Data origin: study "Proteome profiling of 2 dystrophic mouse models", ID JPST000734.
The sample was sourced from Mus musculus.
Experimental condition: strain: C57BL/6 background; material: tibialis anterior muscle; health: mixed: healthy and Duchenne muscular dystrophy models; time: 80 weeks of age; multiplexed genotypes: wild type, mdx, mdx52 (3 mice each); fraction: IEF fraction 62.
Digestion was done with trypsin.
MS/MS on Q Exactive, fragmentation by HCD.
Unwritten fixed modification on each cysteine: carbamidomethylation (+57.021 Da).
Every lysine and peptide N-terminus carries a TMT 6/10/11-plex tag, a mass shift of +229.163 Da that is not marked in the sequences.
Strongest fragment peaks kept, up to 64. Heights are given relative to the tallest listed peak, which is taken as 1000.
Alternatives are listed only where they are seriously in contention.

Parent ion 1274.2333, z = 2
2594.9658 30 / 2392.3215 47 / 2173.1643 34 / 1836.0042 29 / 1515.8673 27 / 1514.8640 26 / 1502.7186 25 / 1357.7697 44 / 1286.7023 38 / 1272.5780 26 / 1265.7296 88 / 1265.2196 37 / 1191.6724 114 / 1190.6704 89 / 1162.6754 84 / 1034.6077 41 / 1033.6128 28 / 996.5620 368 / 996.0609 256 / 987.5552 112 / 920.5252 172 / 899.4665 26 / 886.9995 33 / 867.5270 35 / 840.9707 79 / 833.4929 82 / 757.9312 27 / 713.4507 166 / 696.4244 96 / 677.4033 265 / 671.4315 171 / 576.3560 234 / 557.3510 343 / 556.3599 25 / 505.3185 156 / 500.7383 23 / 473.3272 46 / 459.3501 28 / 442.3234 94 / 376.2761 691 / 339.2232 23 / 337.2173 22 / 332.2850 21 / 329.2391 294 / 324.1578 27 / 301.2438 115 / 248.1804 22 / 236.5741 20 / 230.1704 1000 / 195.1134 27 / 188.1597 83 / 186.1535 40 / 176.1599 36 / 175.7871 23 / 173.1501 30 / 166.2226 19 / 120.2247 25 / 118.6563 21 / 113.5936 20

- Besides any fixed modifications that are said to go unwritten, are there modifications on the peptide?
  None.

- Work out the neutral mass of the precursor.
  Multiplying (m/z − 1.00728) by 2 gives a neutral mass of 2546.452 Da.

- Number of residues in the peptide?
  It has 21 residues.

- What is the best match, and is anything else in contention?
    VLDRPGPPEGPVAISGVTAEK 0.99

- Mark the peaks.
  y1+ (376.2761); y2+ (505.3185); y3+ (576.3560); y4+ (677.4033); y6+ (833.4929); y7+ (920.5252); y8+ (1033.6128); y15++ (840.9707); y18++ (996.0609); b1+ (329.2391); b2+ (442.3234); b3+ (557.3510); b4+ (713.4507); b6+ (867.5270); b9+ (1190.6704); b13+ (1514.8640); b13++ (757.9312); y18-NH3++ (987.5552); b4-NH3+ (696.4244); a1+ (301.2438); a9+ (1162.6754); parent-H2O++ (1265.2196); parent-NH3++ (1265.7296); internal PP (195.1134); internal PPE (324.1578); whole tag (230.1704); y18++ isotope (996.5620); b9+ isotope (1191.6724); b13+ isotope (1515.8673)

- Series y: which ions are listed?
  y1, y2, y3, y4, y6, y7, y8, y15 and y18.